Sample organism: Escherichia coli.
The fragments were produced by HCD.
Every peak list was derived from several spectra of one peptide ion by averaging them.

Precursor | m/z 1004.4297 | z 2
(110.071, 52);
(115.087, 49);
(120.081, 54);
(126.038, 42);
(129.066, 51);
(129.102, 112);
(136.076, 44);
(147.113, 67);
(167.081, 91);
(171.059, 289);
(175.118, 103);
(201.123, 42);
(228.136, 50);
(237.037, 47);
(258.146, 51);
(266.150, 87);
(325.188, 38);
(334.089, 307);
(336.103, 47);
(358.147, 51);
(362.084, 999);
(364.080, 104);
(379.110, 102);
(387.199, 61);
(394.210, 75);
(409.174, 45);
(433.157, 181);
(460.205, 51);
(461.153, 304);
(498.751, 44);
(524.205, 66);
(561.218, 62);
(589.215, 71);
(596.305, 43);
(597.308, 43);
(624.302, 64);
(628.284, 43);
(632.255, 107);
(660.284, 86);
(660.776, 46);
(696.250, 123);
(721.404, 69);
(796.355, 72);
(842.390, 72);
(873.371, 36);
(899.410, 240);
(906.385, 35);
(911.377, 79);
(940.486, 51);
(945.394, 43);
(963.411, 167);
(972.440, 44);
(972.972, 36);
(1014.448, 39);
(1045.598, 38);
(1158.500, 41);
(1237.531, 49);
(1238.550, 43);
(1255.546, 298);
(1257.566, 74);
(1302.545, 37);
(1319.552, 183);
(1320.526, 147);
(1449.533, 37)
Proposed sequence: AGVPC(+162.05)VPGSDGPLGDDM(+15.99)DK
Conf.: confident, 99%
Close rivals: n/a
Elemental formula: C81H130N20O35S2; Calculated monoisotopic mass: 2006.8449 Da; Share of listed intensity explained: 33%; Bond coverage: 10 of 18; From protein: Biotin carboxylase (accC, P24182); Residues: 126-144; Protein's organism: Escherichia coli
Assigned peaks: 129.066 = b2, 129.102 = y1-H2O, 147.113 = y1, 228.136 = b3, 325.188 = b4, 409.174 = y3, 460.205 = y4-CH4SO, 524.205 = y4, 628.284 = y13-CH4SO++, 632.255 = y6-CH4SO, 660.284 = y13++, 660.776 = y13++ M+1, 696.250 = y6, 842.390 = y8-CH4SO, 899.410 = y9-CH4SO, 906.385 = y8, 945.394 = y9-H2O, 963.411 = y9, 972.440 = parent-CH4SO++, 1014.448 = y10-CH4SO, 1158.500 = y12-CH4SO, 1255.546 = y13-CH4SO, 1302.545 = y13-NH3, 1319.552 = y13